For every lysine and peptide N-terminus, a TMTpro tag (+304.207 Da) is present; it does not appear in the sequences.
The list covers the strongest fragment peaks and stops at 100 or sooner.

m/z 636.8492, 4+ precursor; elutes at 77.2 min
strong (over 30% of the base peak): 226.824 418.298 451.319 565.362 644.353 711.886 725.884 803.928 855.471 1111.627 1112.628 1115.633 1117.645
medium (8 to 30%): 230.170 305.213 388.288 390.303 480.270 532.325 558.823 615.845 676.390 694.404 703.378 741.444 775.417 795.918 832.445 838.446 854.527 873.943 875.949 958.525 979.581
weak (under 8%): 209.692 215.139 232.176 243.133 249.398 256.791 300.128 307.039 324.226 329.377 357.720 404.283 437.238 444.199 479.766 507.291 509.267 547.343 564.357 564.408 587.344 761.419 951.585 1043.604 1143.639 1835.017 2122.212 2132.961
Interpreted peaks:
y1 +K: 451.319
y2 +N: 565.362
y3 +E: 694.404
b1 +L: 418.298
b2 +E: 547.343
b6: 979.581
b7++ +H: 558.823
b8++ +N: 615.845
b9++ +G: 644.353
b10++ +Y: 725.884
b11++ +V: 775.417
b12++ +G: 803.928
y3-H2O: 676.390
a1: 390.303
a6: 951.585
tag ion: 305.213
Possible sequences:
#1 LEVYGIHNGYVGMIENK - 0.99
Mods: only the fixed ones | Precursor mass error: -1.0 ppm | Bond coverage: 12 of 16 | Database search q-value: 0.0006 | Taxon: Bdellovibrio bacteriovorus | Measured neutral mass: 2543.368 Da | Residues whose order the peaks leave open: V3-I6, M13-I14

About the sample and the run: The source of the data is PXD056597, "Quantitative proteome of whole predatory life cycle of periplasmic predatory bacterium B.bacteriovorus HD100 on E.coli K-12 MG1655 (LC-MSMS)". Sample organism: Bdellovibrio bacteriovorus HD100. Sample conditions: strain: HD100 and K-12 MG1655; material: cell pellet; genotype: wild type; medium: Ca/HEPES buffer. Enzyme: trypsin. The spectra were recorded on Orbitrap Fusion Lumos.